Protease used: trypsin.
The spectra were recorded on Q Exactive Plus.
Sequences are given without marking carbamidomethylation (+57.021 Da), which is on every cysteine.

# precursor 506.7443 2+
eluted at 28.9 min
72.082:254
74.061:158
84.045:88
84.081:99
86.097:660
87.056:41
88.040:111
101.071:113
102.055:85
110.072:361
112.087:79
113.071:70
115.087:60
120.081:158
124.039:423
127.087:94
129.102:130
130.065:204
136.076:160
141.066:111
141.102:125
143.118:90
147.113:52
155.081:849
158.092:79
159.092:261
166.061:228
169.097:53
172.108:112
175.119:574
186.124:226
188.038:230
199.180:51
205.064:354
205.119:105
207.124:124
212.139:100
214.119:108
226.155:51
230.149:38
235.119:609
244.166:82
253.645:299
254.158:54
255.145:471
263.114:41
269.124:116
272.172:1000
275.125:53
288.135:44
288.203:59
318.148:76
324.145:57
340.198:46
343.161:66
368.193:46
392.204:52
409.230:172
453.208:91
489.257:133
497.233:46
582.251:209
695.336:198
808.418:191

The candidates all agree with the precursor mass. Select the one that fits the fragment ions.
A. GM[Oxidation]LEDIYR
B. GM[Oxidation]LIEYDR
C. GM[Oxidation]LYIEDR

Choose B, GM[Oxidation]LIEYDR.

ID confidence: near certain
Identified fragments: y1 = 175.119, y3 = 453.208, y4 = 582.251, y5 = 695.336, y6 = 808.418, b2 = 205.064, b3 = 318.148, y1-NH3 = 158.092, b2-CH4SO = 141.066, immonium E-H2O = 84.045, immonium L/I = 86.097, immonium D = 88.040, immonium E = 102.055, immonium R-NH3 = 112.087, immonium Y = 136.076